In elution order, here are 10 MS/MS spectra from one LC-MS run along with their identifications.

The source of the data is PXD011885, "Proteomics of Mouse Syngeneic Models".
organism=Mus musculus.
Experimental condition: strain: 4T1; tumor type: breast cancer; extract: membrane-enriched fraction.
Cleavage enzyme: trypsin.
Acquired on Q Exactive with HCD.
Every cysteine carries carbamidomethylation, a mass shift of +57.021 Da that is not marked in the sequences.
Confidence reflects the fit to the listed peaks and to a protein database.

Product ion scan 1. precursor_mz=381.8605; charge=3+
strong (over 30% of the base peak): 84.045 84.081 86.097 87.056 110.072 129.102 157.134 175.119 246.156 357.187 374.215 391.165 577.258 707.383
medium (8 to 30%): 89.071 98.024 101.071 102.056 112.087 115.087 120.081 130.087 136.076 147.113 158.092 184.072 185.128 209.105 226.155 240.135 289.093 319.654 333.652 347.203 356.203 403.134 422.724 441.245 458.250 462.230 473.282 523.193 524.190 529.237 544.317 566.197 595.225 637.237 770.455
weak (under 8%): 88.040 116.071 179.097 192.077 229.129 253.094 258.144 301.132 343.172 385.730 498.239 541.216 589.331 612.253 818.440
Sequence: NNAHYAVQAR [99%]
Modified residues: none; Formula: C48H74N18O15; Precursor mass error: +1.4 ppm; Observed mass: 1142.560 Da
Identified fragments:
110.072,immonium H
374.215,y3
175.119,y1
707.383,y6
84.045,immonium Q-NH3
87.056,a1
246.156,y2
357.187,y3-NH3
544.317,y5
136.076,immonium Y
473.282,y4
101.071,immonium Q
158.092,y1-NH3
422.724,y7^2
356.203,y3-H2O
112.087,immonium R-NH3
179.097,y3-NH3^2
229.129,y2-NH3

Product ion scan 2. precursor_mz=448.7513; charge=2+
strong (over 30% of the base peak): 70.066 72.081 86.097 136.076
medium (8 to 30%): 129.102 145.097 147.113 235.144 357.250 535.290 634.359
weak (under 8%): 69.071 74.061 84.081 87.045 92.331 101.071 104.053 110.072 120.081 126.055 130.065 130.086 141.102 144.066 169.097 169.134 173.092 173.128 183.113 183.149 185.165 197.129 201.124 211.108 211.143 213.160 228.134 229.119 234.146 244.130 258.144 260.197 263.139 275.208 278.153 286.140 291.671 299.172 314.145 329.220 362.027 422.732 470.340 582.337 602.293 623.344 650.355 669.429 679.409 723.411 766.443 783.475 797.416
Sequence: VYVSGLMK [99%]
Modified residues: none; Formula: C41H69N9O11S; Precursor mass error: +4.8 ppm; Observed mass: 895.488 Da
Identified fragments:
86.097,immonium L/I
72.081,immonium V
136.076,immonium Y
235.144,a2
634.359,y6
147.113,y1
129.102,y1-H2O
535.290,y5
84.081,immonium K-NH3
263.139,b2
278.153,y2
130.086,y1-NH3
258.144,internal SGL
797.416,y7
104.053,immonium M
244.130,internal VSG
Further peaks fit a co-eluting peptide: INAQLPLK/2 at m/z 448.78, with b2 228.134, y2 260.197, b3 299.172, y3 357.250, y6 669.429, y7 783.475

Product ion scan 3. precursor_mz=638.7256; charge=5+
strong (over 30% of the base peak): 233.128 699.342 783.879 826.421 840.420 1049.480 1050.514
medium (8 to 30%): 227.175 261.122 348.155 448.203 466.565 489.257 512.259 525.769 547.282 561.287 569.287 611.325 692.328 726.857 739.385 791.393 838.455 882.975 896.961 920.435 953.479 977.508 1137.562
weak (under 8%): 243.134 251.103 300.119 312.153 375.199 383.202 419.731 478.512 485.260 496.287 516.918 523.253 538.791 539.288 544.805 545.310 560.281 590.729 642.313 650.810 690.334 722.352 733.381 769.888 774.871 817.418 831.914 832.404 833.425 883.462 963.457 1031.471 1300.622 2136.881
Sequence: RPEIPTEQSREENLIPYSPDVQVHAER [99%]
Modified residues: none; Formula: C137H217N41O47; Precursor mass error: +2.1 ppm; Observed mass: 3188.592 Da
Identified fragments:
840.420,b14^2
783.879,b13^2
699.342,y12^2
233.128,internal PY-CO
896.961,b15^2
1137.562,y10
525.769,y9^2
569.287,y10^2
466.565,y12^3
348.155,internal PYS
261.122,internal PY
512.259,y4
726.857,b12^2
739.385,y6
611.325,y5
953.479,y8
838.455,y7
375.199,y3
774.871,b13-H2O^2
419.731,y7^2
1300.622,y11
560.281,y10-H2O^2
690.334,y12-H2O^2
383.202,b3
722.352,y6-NH3
496.287,b4
312.153,internal PDV
243.134,internal EI
251.103,internal YS
831.914,b14-NH3^2
300.119,internal SPD
Further peaks fit a co-eluting peptide: LIEEVMIGEDK/2 at m/z 638.33, with b2 227.175, y4 448.203, b4 485.260, y5 561.287, y6 692.328, y7 791.393, y8 920.435, y9 1049.480

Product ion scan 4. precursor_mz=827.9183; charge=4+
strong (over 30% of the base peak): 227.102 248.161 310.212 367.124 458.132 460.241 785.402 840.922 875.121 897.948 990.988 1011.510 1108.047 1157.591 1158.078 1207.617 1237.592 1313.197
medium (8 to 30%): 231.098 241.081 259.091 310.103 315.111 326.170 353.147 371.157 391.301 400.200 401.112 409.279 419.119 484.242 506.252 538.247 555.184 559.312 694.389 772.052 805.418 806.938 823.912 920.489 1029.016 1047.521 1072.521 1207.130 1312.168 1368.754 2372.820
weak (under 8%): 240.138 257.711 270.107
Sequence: EECGPLPIVVASPHGALSKEPEPEPEVPDTK [90%]
Modified residues: only the fixed ones; Formula: C145H230N36O50S; Precursor mass error: +4.8 ppm; Observed mass: 3307.644 Da
Identified fragments:
875.121,y25^3
460.241,y4
248.161,y2
1237.592,y11
1011.510,y9
1157.591,y22^2
227.102,internal EP
1108.047,y21^2
310.212,internal PIV
458.132,b4-H2O
785.402,y7
315.111,internal CGP
1029.016,y19^2
1312.168,y25^2
506.252,y9^2
401.112,b3-H2O
555.184,b5-H2O
231.098,a2
1207.130,y23^2
772.052,y22^3
559.312,y5
1072.521,y20^2
241.081,b2-H2O
409.279,internal PIVV
538.247,internal PEVPD
484.242,internal KEPE
326.170,internal PEV
259.091,b2
419.119,b3

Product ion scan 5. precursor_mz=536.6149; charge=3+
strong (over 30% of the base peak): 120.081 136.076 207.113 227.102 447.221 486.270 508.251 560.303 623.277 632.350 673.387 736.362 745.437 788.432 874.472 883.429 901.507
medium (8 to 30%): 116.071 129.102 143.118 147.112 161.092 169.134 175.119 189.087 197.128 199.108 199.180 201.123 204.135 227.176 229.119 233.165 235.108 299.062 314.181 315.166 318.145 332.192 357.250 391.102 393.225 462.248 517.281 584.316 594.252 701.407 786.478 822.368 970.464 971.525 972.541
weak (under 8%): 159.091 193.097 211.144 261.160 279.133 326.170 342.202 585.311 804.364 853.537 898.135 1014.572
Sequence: AYSGSQIDILIDQGK [99%]
Modified residues: none; Formula: C70H114N18O25; Precursor mass error: +1.6 ppm; Observed mass: 1606.823 Da
Identified fragments:
560.303,y5
136.076,immonium Y
207.113,a2
673.387,y6
447.221,y4
901.507,y8
235.108,b2
332.192,y3
315.166,y3-NH3
204.135,y2
594.252,b6
822.368,b8
147.112,y1
786.478,y7
129.102,y1-H2O
314.181,y3-H2O
342.202,internal IDI
804.364,b8-H2O
1014.572,y9

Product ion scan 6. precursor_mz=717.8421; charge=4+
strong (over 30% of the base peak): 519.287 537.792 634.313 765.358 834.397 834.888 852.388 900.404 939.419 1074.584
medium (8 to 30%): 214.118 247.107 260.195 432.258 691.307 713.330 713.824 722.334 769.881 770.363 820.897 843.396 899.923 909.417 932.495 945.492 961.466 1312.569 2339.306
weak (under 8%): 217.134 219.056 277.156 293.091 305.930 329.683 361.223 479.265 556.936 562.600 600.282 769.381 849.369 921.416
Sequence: QYESLSLFHHSNIEMLSSMDSASVR [90%]
Modified residues: none; Formula: C122H190N34O42S2; Precursor mass error: +6.1 ppm; Observed mass: 2867.339 Da
Identified fragments:
634.313,y6
519.287,y5
834.888,b14-NH3^2
939.419,y9
852.388,y8
765.358,y7
834.397,b14-H2O^2
900.404,b15-NH3^2
843.396,b14^2
713.824,b12-NH3^2
713.330,y13^2
769.881,b13-H2O^2
432.258,y4
770.363,y14^2
899.923,b15-H2O^2
722.334,b12^2
1312.569,y12
921.416,y9-H2O
361.223,y3
562.600,b14^3

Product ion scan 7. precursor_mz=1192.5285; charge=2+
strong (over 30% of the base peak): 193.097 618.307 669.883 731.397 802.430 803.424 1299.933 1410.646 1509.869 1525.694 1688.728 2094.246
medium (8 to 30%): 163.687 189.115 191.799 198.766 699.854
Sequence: GYEQFAYDGCDYIALNEDLK [90%]
Modified residues: only the fixed ones; Formula: C106H150N24O37S; Precursor mass error: +4.6 ppm; Observed mass: 2383.042 Da
Identified fragments:
802.430,y7
618.307,y5
1410.646,y12
1688.728,y14
1525.694,y13
193.097,a2
731.397,y6

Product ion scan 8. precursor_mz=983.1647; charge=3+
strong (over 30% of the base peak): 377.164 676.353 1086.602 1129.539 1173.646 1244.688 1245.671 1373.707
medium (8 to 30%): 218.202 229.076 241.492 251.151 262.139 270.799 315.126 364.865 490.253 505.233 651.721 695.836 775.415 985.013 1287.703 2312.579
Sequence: LHLQSTDYGNFLANEASPLTVSVIDDK [90%]
Modified residues: none; Formula: C130H203N33O45; Precursor mass error: +3.8 ppm; Observed mass: 2946.472 Da
Identified fragments:
1086.602,y10
676.353,y6
1244.688,y12
1173.646,y11
1129.539,b10
377.164,y3
1373.707,y13
490.253,y4
775.415,y7
251.151,b2
262.139,y2

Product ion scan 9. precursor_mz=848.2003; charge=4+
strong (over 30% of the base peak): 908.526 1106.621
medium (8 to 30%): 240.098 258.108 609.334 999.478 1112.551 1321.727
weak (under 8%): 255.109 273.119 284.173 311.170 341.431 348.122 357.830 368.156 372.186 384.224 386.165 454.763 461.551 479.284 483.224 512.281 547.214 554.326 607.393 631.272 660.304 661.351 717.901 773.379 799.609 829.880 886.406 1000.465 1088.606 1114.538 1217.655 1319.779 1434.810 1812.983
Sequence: GSQVEQQELISMEQALAILSQPTPSLVLDHK [90%]
Modified residues: none; Formula: C147H245N39O50S; Precursor mass error: +5.1 ppm; Observed mass: 3388.772 Da
Identified fragments:
1106.621,y10
908.526,y8
609.334,y11-NH3^2
1321.727,y12
999.478,b9
240.098,internal EQ-H2O
258.108,internal EQ
1112.551,b10
454.763,y8^2
717.901,y13^2
886.406,b8
284.173,y2
1434.810,y13
1088.606,y10-H2O
512.281,y4
1217.655,y11-NH3
368.156,internal EQQ-H2O
372.186,b4
386.165,internal EQQ
255.109,b3-H2O
273.119,b3
661.351,y12^2
348.122,internal SME
483.224,b5-H2O
384.224,internal QALA

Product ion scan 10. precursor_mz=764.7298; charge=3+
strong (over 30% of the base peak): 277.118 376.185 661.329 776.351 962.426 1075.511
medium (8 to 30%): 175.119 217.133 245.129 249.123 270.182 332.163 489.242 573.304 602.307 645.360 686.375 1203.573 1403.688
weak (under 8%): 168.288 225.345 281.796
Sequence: FEVLGVPFSLQLWDTAGQER [99%]
Modified residues: none; Formula: C106H158N26O31; Precursor mass error: +3.9 ppm; Observed mass: 2291.168 Da
Identified fragments:
962.426,y8
776.351,y7
661.329,y6
277.118,b2
1075.511,y9
376.185,b3
645.360,b6
1203.573,y10
1403.688,y12
217.133,internal PF-CO
245.129,internal PF
489.242,y4
249.123,a2
573.304,internal PFSLQ
332.163,internal PFS
270.182,internal VLG
175.119,y1